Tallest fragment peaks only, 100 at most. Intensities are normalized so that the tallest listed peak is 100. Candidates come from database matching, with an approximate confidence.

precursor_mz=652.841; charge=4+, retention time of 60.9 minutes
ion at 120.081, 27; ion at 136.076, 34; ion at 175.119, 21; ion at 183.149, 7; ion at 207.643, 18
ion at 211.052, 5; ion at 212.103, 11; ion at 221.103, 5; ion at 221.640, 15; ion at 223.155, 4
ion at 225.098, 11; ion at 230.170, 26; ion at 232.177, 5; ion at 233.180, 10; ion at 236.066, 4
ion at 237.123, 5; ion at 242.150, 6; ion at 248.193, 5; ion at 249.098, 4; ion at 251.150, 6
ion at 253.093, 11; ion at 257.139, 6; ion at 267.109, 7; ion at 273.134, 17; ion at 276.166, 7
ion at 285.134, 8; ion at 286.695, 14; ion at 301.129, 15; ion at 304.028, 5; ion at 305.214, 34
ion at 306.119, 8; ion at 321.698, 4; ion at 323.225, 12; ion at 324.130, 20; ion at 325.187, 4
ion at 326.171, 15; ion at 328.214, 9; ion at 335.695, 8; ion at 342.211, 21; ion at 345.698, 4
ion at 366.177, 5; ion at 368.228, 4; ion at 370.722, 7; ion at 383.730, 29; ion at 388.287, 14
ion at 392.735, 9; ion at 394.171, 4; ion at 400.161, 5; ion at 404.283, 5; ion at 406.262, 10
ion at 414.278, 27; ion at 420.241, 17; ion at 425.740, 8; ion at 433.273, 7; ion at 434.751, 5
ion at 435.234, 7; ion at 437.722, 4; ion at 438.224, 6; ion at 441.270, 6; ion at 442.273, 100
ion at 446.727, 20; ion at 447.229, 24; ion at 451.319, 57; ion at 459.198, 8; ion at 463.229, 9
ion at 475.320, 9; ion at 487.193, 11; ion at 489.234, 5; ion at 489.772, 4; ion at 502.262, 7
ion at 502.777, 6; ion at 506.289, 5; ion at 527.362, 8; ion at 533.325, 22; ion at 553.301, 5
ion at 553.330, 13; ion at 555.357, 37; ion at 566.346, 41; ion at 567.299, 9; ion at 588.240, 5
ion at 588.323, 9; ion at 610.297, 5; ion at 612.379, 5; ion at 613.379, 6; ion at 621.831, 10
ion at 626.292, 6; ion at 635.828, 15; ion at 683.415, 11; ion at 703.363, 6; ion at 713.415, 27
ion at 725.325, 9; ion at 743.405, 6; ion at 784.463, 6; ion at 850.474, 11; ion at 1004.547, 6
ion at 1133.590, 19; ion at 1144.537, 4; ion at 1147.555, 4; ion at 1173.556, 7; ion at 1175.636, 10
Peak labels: 451.319 [y1 +K(tmtpro)], 566.346 [y2 +D], 713.415 [y3 +F], 850.474 [y4 +H], 425.740 [y4^2], 1175.636 [y7 +PLD], 588.323 [y7^2], 442.273 [b1 +(tmtpro)-H], 221.640 [b1^2], 555.357 [b2 +L], 683.415 [b3 +Q], 342.211 [b3^2], 784.463 [b4 +T], 392.735 [b4^2], 1004.547 [b6 +YG], 502.777 [b6^2], 1133.590 [b7 +E], 567.299 [b7^2], 635.828 [b8^2 +H], 383.730 [b4-H2O^2], 414.278 [a1], 527.362 [a2], 225.098 [internal DH-CO], 242.150 [internal LQ], 249.098 [internal EH-H2O], 253.093 [internal DH], 257.139 [internal HF-CO], 267.109 [internal EH], 273.134 [internal HY-CO], 285.134 [internal HF], 301.129 [internal HY], 306.119 [internal GEH-H2O], 324.130 [internal GEH], 326.171 [internal PLD], 366.177 [internal LDH], 400.161 [internal DHF], 463.229 [internal PLDH], 487.193 [internal YGEH], 489.234 [internal YPLD], 610.297 [internal PLDHF], 725.325 [internal PLDHFD], 120.081 [imm(F)], 136.076 [imm(Y)], 305.214 [cleaved tag]
Peptide matches:
  (tmtpro)-HLQTYGEHYPLDHFDK(tmtpro) | 99%
Chemical formula: C108[13C]14H176N26[15N]4O33
Matched intensity: 61%
Species: Rattus norvegicus
Observed mass: 2607.335 Da
Order taken from the database: Y5-G6, P10-D12

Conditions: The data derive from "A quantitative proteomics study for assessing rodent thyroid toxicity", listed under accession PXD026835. The sample comes from Rattus norvegicus. Tissue lysed in RIPA buffer with inhibitors; SP3 digestion with trypsin; TMTpro 16-plex labelling; two fractions; nano-LC (UltiMate 3000, NanoMate ESI) on Q Exactive HF, top-15 data-dependent acquisition. Sample conditions: strain: Wistar (RjHan:WI), male; material: liver; fraction: 2. The peptides come from proteins digested with trypsin. Instrument: Q Exactive HF (fragmentation by HCD).